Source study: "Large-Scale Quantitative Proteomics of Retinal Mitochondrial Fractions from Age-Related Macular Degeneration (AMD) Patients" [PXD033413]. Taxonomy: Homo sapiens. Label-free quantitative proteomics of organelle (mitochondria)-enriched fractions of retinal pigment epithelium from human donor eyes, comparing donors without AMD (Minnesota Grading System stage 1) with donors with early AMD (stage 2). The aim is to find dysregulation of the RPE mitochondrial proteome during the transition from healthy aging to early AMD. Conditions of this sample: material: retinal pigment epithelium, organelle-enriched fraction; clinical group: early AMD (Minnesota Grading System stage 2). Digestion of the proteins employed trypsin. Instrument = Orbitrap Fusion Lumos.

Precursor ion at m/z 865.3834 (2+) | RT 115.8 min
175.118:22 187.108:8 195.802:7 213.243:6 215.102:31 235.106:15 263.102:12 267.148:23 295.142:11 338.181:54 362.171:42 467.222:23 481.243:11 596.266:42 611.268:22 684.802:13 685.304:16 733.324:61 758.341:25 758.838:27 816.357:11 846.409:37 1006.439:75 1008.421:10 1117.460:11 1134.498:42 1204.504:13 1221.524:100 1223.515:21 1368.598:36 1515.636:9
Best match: VDFFSQC[+57.0215]LHEEYR (almost certain)
Modified residues: carbamidomethylation on C7 | Matched intensity: 90% | Bonds covered: 11 of 12 | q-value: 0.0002 | Protein: Very-long-chain 3-oxoacyl-CoA reductase (HSD17B12, Q53GQ0) | Residues: 209-221 | Taxon: Homo sapiens | Cleavage: one end was not made by the enzyme | Order not shown by the fragments: V1-D2
Ions assigned:
- y1, 175.118
- y2, 338.181
- y3, 467.222
- y5, 733.324
- y6, 846.409
- y7, 1006.439
- y9, 1221.524
- y9(2+), 611.268
- y10, 1368.598
- y10(2+), 684.802
- y11(2+), 758.341
- b2, 215.102
- b3, 362.171
- b5, 596.266
- b9, 1134.498
- y9-NH3, 1204.504
- a2, 187.108
- internal-FS, 235.106
- internal-DF, 263.102
- internal-FF-CO, 267.148
- internal-FF, 295.142
- y10(2+) iso1, 685.304
- y11(2+) iso1, 758.838